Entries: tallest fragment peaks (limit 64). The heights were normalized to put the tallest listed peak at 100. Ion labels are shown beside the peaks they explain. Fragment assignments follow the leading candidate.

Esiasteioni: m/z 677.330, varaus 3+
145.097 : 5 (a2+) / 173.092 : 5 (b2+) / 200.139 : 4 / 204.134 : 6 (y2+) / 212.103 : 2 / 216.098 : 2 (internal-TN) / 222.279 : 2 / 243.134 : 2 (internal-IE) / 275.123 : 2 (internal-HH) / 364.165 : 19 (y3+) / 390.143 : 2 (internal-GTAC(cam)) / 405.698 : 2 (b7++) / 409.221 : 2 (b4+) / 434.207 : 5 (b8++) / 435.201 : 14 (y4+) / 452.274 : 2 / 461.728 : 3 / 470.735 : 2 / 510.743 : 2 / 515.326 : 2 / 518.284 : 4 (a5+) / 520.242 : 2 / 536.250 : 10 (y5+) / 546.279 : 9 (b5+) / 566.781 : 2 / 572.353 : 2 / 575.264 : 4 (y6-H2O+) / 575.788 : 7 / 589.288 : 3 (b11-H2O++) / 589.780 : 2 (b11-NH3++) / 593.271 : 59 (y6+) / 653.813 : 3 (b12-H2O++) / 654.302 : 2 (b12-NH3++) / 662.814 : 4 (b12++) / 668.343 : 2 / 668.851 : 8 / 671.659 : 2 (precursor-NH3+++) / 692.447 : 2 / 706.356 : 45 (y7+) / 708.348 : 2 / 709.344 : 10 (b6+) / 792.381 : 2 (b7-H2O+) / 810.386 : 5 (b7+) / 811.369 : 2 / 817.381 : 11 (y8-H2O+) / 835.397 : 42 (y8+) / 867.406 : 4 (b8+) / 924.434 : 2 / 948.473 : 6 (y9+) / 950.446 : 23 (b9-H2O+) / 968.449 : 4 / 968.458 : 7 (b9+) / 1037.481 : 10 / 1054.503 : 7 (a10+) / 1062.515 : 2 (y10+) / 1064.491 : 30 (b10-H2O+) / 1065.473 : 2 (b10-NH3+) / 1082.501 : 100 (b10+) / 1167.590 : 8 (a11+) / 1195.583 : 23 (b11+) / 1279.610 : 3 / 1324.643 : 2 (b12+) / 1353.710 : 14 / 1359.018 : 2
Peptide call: TAVHHYTGTNIELGTAC(cam)GK (99%)
Chemical formula: C86H136N26O29S; Monoisotopic mass: 2028.9687 Da; Intensity explained: 86%; Backbone bonds with an ion: 15 of 18; Measured neutral mass: 2028.968 Da; Residues the ladder does not order: T1-A2, V3-H4, G18-K19

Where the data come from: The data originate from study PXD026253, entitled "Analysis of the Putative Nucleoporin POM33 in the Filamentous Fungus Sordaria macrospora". The sample was prepared from Sordaria macrospora. Sample conditions: material: mycelium; medium: biomalt maize medium (BMM), liquid; time: 3 days growth; extract: anti-TagRFP-T pulldown, in-gel tryptic digest. The protease here was trypsin. Analysis was carried out on Q Exactive HF. The software merged each recognised isotope cluster into one peak at charge 1.